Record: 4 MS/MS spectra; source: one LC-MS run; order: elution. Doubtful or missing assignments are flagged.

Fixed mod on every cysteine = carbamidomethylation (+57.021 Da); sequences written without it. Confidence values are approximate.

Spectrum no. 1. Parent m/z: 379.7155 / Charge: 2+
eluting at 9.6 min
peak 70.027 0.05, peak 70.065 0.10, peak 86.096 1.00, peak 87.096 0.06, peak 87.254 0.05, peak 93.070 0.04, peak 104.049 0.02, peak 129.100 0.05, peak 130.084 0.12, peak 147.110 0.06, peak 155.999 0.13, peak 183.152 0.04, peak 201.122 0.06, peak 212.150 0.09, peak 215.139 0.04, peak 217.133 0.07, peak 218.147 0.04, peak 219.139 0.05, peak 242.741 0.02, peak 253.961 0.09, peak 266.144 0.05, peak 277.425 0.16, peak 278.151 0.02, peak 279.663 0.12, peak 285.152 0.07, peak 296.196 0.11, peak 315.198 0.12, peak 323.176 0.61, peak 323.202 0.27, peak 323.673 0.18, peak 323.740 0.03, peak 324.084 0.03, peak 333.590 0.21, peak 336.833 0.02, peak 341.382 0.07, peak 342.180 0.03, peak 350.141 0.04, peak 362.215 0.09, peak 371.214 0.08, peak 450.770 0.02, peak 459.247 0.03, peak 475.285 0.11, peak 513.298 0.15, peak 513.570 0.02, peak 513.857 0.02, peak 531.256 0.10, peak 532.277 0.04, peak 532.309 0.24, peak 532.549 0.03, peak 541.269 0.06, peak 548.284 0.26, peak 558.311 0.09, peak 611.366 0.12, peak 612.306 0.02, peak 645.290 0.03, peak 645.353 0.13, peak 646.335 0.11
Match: not identified

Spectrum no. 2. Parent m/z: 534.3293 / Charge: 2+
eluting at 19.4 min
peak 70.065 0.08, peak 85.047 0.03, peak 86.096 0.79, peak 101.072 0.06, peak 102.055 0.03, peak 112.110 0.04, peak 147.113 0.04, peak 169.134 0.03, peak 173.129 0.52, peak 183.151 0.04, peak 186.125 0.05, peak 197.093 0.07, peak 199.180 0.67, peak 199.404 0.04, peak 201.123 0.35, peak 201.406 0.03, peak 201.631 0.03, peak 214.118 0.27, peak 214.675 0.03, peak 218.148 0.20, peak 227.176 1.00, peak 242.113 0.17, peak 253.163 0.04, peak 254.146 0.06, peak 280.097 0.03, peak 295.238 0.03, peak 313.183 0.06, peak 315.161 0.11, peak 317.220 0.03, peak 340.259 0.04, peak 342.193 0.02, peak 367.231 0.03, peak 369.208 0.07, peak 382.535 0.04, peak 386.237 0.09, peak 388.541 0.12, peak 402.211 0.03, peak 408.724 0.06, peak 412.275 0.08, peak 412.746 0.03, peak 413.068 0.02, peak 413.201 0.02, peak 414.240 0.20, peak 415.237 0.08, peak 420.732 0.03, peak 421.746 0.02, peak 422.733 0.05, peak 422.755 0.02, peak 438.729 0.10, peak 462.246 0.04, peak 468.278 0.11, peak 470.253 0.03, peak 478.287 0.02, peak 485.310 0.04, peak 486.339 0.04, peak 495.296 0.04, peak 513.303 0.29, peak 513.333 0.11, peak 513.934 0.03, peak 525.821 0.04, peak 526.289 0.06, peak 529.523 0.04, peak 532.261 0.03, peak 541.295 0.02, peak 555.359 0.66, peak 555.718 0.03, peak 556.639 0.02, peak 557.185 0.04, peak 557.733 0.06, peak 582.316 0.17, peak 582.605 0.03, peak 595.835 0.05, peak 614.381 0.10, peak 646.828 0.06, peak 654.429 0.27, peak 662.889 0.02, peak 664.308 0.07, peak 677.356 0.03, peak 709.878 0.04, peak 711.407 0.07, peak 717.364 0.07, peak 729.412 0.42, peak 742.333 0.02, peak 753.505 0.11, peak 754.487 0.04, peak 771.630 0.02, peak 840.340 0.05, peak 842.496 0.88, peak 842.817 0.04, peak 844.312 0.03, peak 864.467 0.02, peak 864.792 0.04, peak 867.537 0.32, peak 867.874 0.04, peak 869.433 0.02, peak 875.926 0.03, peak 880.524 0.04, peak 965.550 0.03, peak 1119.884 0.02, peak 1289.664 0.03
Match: TVNVVPVIAR - 0.90
Monoisotopic mass: 1066.6499 Da; Backbone bonds with an ion: 4 of 9; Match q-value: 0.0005
Peak assignments:
imm(P) 70.065
imm(L/I) 86.096
a2 173.129
b2 201.123
b3 315.161
a4 386.237
b4 414.240
a5 485.310
b5-H2O 495.296
b5 513.303
precursor-NH3(2+) 525.821
y5 555.359
y6 654.429
y7 753.505
y8 867.537

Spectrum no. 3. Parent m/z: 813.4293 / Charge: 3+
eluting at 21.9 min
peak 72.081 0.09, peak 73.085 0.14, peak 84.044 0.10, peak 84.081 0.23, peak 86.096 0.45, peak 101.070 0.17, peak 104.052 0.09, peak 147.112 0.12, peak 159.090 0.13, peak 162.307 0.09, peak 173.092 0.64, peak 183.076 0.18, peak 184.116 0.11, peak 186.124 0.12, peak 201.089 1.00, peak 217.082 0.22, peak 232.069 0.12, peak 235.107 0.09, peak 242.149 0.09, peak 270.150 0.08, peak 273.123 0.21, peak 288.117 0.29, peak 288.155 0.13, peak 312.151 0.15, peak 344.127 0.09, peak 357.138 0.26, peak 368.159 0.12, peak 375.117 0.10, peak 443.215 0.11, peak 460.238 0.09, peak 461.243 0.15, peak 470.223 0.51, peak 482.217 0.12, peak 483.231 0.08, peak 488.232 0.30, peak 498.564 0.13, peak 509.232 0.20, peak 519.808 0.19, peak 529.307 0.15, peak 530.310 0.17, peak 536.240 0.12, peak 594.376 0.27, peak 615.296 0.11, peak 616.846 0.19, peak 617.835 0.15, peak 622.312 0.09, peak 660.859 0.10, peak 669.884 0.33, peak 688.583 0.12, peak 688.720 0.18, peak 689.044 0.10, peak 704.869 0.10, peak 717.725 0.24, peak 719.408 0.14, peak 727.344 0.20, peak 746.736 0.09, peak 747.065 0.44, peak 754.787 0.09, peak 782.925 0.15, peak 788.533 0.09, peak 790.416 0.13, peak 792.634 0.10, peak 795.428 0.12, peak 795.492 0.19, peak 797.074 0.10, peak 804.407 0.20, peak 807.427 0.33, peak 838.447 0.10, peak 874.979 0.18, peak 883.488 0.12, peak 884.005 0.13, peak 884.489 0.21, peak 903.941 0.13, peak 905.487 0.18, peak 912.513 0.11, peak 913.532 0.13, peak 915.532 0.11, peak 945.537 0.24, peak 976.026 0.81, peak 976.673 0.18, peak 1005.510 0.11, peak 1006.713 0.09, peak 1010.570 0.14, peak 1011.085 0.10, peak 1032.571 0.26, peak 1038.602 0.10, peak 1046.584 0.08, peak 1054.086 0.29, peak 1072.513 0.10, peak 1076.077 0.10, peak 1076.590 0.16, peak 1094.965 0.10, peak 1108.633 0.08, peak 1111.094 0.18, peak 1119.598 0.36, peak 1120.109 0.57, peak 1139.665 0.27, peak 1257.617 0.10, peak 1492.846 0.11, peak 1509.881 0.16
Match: AESSLGQQEAVAQTPDPLKEIVK - 0.90
Monoisotopic mass: 2437.2700 Da; Backbone bonds with an ion: 10 of 22; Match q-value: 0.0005
Peak assignments:
imm(V) 72.081
imm(E-H2O) 84.044
imm(K-NH3) 84.081
imm(L/I) 86.096
imm(Q) 101.070
y1 147.112
a2 173.092
b2-H2O 183.076
b2 201.089
AVA internal 242.149
b3 288.117
SSL internal 288.155
b4-H2O 357.138
a5 460.238
b5-H2O 470.223
b5 488.232
y9(2+) 519.808
y12(2+) 669.884
y20(3+) 717.725
y13(2+) 719.408
y21(3+) 746.736
precursor-H2O(3+) 807.427
y16-NH3(2+) 874.979
y16(2+) 883.488
y18(2+) 976.026
y19(2+) 1032.571
y9 1038.602
y20(2+) 1076.077
y21-NH3(2+) 1111.094
y21(2+) 1119.598
y21(2+) M+1 1120.109
y10 1139.665

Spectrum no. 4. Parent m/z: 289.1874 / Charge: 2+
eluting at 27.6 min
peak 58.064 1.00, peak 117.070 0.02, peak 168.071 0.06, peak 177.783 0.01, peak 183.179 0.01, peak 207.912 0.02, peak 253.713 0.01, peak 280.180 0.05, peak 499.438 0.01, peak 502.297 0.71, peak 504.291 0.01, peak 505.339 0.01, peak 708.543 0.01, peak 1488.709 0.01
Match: not identified

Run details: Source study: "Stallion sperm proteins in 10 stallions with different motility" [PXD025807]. Origin (species): Equus caballus. The sample: material: spermatozoa; method: reversed-phase UHPLC, positive ESI, Q-TOF, auto MS/MS, label-free. The protease used was trypsin. Fragmentation = CID.